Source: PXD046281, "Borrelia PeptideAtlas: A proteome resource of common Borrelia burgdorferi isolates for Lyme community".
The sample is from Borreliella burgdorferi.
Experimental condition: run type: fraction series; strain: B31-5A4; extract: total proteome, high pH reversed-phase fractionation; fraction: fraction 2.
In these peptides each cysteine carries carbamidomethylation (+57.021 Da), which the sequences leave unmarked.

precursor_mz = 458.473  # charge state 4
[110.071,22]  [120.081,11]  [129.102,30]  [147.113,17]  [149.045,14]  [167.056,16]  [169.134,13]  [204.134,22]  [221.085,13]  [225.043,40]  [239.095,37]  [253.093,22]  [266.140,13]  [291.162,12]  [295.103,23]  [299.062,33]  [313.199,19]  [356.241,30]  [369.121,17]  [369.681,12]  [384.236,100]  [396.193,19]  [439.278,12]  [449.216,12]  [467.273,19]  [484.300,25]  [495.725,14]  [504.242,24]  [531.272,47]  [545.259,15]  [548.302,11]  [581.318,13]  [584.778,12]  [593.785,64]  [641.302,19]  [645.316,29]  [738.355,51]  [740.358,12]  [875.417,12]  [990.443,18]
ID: RGVAM(+15.99)NPVDHPHGGGEGK (99%)
PTMs: oxidation on M5 | Calculated mass: 1829.8591 Da | Explained intensity: 69% | Cleavages seen: 12 of 17 | Neutral mass: 1829.863 Da | Residues the ladder does not order: R1-V3, G13-E16
Peak identities:
[110.071,22][H immonium]  [120.081,11][?]  [129.102,30][y1-18]  [147.113,17][y1]  [149.045,14][?]  [167.056,16][?]  [169.134,13][?]  [204.134,22][y2]  [221.085,13][?]  [225.043,40][?]  [239.095,37][?]  [253.093,22][int DH]  [266.140,13][b5(2+)]  [291.162,12][?]  [295.103,23][?]  [299.062,33][?]  [313.199,19][b3]  [356.241,30][a4]  [369.121,17][?]  [369.681,12][y8(2+)]  [384.236,100][b4]  [396.193,19][y12(3+)]  [439.278,12][?]  [449.216,12][int PVDH]  [467.273,19][b5-64]  [484.300,25][?]  [495.725,14][y10(2+)]  [504.242,24][y6]  [531.272,47][b5]  [545.259,15][y11(2+)]  [548.302,11][?]  [581.318,13][b6-64]  [584.778,12][y12-18(2+)]  [593.785,64][y12(2+)]  [641.302,19][y7]  [645.316,29][b6]  [738.355,51][y8]  [740.358,12][?]  [875.417,12][y9]  [990.443,18][y10]